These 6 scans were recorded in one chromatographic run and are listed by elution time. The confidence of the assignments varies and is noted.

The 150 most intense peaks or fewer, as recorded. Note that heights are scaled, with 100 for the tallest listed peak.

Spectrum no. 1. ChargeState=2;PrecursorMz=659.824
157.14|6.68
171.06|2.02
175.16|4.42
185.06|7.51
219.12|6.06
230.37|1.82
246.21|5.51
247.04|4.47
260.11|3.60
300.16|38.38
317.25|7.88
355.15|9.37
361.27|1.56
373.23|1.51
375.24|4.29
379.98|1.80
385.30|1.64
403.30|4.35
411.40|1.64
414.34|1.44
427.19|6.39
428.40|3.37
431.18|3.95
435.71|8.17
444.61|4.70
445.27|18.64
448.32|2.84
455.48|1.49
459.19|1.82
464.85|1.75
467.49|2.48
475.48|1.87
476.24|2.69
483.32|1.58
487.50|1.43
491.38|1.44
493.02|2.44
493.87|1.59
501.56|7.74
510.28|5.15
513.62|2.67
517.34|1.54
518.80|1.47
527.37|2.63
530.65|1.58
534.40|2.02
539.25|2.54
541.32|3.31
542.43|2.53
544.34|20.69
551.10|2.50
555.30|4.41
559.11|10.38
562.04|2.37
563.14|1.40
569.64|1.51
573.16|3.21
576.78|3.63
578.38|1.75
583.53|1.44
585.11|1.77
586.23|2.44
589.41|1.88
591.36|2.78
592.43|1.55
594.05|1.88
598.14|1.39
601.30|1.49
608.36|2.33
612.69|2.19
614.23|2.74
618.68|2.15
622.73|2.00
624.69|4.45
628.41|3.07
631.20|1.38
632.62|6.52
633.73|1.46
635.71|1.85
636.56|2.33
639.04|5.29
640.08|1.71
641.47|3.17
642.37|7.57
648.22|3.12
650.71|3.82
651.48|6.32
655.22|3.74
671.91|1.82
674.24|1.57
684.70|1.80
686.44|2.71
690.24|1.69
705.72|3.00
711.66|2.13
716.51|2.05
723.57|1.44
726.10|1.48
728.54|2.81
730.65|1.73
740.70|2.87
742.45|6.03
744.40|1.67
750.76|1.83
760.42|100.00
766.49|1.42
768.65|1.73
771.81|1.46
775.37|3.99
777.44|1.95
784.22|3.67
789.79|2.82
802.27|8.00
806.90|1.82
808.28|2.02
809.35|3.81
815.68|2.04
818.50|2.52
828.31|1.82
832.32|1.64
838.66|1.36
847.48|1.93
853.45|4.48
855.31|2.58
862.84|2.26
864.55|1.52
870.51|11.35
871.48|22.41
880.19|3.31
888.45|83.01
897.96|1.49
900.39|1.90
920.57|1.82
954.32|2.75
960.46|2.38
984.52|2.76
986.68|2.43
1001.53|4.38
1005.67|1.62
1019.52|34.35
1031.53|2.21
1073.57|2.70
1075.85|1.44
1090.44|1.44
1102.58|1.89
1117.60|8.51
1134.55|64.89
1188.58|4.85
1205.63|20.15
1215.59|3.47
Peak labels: y1 (175.16), y2 (246.21), y3 (317.25), y4 (445.27), y5 (544.34), y7 (760.42), y8 (888.45), y9 (1019.52), y10 (1134.55), y11 (1205.63), b2 (185.06), b3 (300.16), b4 (431.18), b7 (775.37), b10 (1073.57), y7-18 (742.45), y8-18 (870.51), y8-17 (871.48), y8-18^2 (435.71), y9-18 (1001.53), y10-17 (1117.60), y11-17 (1188.58), b5-18 (541.32), b9-18 (984.52), a4 (403.30), b5 or y10-18^2 (559.11)
Top hit: LADMQTN[+0.9840]VQAAR
Estimated confidence: almost certain, 98%
Explained intensity: 60%; Bond coverage: 10 of 11

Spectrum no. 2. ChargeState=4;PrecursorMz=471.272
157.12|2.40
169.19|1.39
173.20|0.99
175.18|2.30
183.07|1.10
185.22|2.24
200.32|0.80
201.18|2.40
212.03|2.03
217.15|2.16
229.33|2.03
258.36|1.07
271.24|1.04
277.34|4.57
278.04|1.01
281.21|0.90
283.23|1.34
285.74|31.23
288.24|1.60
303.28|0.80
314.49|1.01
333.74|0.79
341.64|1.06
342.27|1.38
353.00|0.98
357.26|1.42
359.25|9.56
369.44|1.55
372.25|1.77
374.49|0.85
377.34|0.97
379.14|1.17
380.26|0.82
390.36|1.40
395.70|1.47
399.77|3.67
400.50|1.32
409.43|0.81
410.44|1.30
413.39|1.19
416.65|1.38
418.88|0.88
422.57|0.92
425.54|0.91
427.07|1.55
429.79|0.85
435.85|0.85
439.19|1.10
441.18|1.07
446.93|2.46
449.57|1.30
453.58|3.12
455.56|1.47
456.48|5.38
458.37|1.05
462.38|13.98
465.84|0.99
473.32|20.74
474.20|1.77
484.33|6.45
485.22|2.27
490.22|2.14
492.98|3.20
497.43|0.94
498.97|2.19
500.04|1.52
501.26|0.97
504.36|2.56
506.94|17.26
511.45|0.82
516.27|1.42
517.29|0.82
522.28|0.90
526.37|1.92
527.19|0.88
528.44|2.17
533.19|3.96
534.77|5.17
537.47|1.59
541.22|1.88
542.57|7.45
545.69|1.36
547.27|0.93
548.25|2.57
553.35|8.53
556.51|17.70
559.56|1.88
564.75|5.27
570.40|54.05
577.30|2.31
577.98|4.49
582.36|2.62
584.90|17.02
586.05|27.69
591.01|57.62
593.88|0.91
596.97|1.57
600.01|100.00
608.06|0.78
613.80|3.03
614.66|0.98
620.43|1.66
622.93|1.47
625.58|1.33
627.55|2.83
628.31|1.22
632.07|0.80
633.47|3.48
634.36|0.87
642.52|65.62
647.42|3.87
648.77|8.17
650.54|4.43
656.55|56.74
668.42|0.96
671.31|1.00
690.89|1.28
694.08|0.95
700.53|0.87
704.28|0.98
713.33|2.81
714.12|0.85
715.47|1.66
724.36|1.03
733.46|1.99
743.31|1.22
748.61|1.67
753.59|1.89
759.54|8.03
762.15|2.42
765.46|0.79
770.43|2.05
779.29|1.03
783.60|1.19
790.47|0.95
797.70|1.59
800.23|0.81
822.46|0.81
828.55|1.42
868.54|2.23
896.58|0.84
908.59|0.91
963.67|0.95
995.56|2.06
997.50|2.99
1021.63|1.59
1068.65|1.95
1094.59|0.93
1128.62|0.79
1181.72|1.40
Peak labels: y1 (175.18), y3 (359.25), y4 (473.32), y5 (570.40), y5^2 (285.74), y7 (770.43), b2 (201.18), b9^2 (506.94), b10^2 (556.51), b11^2 (600.01), b12^2 (656.55), b14^2 (762.15), y1-18 (157.12), y5-17 (553.35), b9-17 (995.56), b11-18^2 (591.01), y4+i (474.20)
Top hit: SLRETRPTAVSLPNALR at M+1
Estimated confidence: almost certain, 99%
Explained intensity: 52%; Bond coverage: 8 of 16

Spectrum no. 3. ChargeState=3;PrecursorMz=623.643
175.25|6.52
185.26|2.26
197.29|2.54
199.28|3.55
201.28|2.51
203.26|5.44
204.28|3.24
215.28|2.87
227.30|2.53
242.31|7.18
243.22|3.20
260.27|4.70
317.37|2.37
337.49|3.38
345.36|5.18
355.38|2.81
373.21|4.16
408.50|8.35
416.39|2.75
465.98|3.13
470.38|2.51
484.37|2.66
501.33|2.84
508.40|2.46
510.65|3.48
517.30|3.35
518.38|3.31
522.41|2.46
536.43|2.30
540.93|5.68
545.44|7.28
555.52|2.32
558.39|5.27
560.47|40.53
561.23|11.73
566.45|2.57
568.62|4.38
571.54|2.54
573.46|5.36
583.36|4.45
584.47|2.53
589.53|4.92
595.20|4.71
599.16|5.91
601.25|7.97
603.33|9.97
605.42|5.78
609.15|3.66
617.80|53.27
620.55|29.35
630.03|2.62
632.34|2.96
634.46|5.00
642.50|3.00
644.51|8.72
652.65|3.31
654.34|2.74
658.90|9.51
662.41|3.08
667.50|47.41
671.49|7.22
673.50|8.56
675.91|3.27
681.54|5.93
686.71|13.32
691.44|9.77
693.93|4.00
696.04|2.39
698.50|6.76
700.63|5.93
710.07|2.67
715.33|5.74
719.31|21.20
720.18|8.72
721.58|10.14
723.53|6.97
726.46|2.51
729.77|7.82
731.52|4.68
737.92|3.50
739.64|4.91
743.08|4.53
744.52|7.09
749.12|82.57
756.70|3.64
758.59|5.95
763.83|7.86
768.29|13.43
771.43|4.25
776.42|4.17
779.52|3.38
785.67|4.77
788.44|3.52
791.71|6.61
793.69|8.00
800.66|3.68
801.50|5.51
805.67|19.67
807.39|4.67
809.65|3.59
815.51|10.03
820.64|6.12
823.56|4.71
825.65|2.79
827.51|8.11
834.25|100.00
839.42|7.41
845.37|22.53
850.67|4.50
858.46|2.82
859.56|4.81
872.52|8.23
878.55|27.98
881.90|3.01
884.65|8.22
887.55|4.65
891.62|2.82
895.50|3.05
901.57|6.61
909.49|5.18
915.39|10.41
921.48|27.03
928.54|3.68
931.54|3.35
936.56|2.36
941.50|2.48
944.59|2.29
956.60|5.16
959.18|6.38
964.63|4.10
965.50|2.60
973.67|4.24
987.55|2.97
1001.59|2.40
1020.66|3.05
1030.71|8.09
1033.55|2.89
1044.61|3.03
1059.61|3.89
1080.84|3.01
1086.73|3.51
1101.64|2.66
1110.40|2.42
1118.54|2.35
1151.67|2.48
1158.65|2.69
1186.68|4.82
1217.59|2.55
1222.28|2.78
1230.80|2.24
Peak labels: y7 (788.44), y8 (901.57), y10^2 (560.47), y12^2 (667.50), y13^2 (749.12), y14^2 (805.67), y15^2 (834.25), y16^2 (884.65), b4 (373.21)
Top hit: TTGLYVN[+0.9840]SMLAGEEARR
Estimated confidence: more likely than not, 70%

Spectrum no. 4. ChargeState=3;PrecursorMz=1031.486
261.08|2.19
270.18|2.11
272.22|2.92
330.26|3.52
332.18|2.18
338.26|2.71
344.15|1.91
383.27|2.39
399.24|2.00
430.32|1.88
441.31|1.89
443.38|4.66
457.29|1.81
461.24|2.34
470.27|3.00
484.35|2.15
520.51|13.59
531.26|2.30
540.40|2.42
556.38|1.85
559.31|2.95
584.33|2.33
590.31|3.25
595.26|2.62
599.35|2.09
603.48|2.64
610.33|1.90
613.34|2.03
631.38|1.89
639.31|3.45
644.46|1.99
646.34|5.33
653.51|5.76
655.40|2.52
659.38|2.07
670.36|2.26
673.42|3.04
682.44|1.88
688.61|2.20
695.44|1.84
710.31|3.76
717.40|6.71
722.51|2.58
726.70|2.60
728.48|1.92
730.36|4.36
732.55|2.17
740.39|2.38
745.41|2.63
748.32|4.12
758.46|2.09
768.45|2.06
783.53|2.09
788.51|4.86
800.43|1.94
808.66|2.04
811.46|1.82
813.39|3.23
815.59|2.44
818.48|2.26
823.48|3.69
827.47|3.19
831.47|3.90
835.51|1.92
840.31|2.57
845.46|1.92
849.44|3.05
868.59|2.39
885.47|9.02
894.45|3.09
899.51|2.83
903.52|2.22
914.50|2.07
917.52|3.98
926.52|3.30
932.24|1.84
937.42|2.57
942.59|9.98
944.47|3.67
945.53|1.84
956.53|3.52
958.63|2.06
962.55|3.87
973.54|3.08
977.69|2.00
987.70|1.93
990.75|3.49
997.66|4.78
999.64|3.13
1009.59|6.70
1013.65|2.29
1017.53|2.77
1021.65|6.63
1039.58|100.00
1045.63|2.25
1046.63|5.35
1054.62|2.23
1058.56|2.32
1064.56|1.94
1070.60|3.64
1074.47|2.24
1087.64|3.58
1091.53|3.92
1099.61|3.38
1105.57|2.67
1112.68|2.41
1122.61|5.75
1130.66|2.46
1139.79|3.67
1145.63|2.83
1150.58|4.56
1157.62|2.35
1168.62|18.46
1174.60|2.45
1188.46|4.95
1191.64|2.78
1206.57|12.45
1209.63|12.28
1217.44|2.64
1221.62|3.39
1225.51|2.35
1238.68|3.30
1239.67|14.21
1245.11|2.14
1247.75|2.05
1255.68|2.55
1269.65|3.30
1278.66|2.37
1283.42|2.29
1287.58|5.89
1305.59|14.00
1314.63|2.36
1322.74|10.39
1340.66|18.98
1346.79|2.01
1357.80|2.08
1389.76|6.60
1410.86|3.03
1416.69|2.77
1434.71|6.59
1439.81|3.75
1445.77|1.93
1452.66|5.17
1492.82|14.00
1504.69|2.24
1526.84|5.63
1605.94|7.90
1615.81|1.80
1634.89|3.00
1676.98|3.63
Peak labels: y2 (272.22), y4 (430.32), y5 (559.31), y6 (646.34), y7 (717.40), y8 (788.51), y9 (885.47), y10 (942.59), y11 (1039.58), y11^2 (520.51), y12 (1168.62), y13 (1239.67), y14 (1340.66), y15 (1439.81), y16 (1526.84), b2 (261.08), b3 (332.18), b4 (461.24), b5 (590.31), b7 (748.32), b8 (849.44), b10 (1091.53), b11 (1206.57), b12 (1305.59), b13 (1452.66), y12-18 (1150.58), y13-18 (1221.62), b7-18 (730.36), b9-18 (944.47), b12-18 (1287.58), b26-18^2 or y14-18 (1322.74), b9-18+i (945.53)
Top hit: MEAEEGTTLEDVFLSVTAEPGPAASESAPR at M+1
Estimated confidence: almost certain, 99%
Explained intensity: 46%; Bond coverage: 24 of 29

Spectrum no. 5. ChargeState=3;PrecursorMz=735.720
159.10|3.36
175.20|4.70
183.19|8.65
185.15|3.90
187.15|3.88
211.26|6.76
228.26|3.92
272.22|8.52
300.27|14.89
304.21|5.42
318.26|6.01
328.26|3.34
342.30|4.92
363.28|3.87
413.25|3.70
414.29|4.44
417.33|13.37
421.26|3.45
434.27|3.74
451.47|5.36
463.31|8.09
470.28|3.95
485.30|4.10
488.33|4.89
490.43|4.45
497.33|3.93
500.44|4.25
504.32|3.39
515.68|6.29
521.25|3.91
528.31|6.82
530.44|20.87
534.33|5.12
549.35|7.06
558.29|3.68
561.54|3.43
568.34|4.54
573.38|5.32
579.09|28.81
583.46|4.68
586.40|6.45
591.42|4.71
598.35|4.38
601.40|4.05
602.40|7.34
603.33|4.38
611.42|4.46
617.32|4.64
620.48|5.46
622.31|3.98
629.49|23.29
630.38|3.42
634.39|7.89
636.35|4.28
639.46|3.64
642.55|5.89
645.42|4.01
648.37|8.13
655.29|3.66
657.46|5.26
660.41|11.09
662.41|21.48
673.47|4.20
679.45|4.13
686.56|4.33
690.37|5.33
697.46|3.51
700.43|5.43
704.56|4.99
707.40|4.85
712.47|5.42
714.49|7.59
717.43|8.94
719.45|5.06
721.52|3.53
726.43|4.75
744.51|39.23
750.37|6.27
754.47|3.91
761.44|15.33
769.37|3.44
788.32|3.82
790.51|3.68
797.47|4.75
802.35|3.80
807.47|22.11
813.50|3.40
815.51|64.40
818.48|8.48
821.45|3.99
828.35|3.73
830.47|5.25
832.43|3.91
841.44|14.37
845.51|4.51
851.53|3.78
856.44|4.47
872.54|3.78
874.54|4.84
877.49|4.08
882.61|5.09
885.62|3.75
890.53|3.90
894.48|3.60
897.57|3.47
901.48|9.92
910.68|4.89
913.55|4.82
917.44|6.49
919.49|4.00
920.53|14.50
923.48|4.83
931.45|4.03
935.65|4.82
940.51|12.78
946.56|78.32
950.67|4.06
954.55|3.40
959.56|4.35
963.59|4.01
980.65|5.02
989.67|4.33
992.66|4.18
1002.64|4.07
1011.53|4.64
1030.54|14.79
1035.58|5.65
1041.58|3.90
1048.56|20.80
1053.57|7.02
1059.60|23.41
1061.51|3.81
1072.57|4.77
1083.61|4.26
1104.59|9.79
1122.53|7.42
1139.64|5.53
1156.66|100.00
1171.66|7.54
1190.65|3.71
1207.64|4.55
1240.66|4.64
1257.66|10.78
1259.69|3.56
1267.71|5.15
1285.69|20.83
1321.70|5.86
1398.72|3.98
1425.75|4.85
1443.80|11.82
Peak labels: y1 (175.20), y2 (304.21), y3 (417.33), y4 (530.44), y5 (629.49), y6 (744.51), y7 (815.51), y8 (946.56), y9 (1059.60), y10 (1156.66), y10^2 (579.09), y11 (1285.69), y13 (1443.80), y15^2 (807.47), b2 (300.27), b3 (463.31), b4 (534.33), b5 (591.42), b6 (662.41), b7 (761.44), b8 (818.48), b9 (919.49), b10 (1048.56), y5-18 (611.42), y6-18 (726.43), y7-18 (797.47), y9-18 (1041.58), b9-18 (901.48), b10-18 (1030.54), a2 (272.22), immonium W (159.10), y5+i (630.38)
Top hit: IWYAGAVGTEPLMADVILER at M+1
Estimated confidence: almost certain, 99%
Explained intensity: 50%; Bond coverage: 18 of 19

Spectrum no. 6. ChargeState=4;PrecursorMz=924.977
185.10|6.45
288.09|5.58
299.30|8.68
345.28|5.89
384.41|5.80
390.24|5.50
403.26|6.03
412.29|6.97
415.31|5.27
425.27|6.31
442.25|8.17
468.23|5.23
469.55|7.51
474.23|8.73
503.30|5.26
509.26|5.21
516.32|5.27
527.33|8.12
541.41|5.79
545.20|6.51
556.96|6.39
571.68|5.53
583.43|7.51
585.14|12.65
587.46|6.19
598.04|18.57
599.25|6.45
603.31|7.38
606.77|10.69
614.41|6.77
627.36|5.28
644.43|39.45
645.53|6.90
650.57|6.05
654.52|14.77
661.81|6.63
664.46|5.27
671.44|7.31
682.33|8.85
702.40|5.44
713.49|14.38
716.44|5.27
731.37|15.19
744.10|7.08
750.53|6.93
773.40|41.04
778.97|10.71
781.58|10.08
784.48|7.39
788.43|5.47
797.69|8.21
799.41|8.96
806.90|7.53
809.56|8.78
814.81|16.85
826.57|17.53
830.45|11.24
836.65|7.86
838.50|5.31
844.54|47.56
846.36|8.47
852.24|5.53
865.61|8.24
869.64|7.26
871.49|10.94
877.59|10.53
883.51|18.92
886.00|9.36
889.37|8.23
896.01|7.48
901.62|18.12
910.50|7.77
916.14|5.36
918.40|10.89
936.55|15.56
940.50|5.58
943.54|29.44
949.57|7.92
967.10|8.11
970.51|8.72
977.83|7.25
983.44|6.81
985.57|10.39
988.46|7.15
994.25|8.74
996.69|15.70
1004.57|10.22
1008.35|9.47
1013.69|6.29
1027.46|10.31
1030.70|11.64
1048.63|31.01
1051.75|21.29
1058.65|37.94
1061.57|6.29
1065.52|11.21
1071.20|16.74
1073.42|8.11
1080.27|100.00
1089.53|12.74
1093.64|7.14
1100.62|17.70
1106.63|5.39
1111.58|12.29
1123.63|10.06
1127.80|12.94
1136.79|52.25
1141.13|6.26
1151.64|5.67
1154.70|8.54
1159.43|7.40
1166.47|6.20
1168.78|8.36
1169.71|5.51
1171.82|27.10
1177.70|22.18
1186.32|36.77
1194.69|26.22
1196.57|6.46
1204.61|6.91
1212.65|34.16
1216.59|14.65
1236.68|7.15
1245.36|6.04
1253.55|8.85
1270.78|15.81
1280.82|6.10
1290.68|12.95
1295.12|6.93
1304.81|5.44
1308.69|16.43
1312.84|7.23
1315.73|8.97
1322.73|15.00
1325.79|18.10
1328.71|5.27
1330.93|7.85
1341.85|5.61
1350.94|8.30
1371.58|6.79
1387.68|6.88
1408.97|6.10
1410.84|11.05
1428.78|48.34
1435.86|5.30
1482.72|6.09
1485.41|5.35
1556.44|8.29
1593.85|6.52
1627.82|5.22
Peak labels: y3 (345.28), y4 (474.23), y5 (587.46), y6 (644.43), y7 (773.40), y8 (844.54), y9 (943.54), y10 (1058.65), y11 (1171.82), y12 (1270.78), y14 (1428.78), y15^2 (778.97), y18^2 (936.55), y19^2 (994.25), y20^2 (1051.75), y21^2 (1080.27), y22^2 (1136.79), y23^2 (1186.32), y26^2 (1350.94), y28^2 (1435.86), b2 (185.10), b3 (299.30), b4 (412.29), b5 (527.33), b7 (713.49), b8 (826.57), b9 (883.51), b10 (996.69), b11 (1111.58), b12 (1212.65), b13 (1325.79), y6-17 (627.36), y14-18 (1410.84), b11-18 (1093.64), b12-18 (1194.69), b13-17 (1308.69), y6+i (645.53)
Top hit: LANLDADLGIDTLVIGDDEDAKGTVIDVAEGIEGLR at M+1
Estimated confidence: almost certain, 99%
Explained intensity: 45%; Bond coverage: 28 of 35

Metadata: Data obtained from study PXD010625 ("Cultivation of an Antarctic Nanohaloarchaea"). The protease here was trypsin. These spectra were measured on Orbitrap Fusion Lumos. Fragment m/z values are accurate only to about 0.5.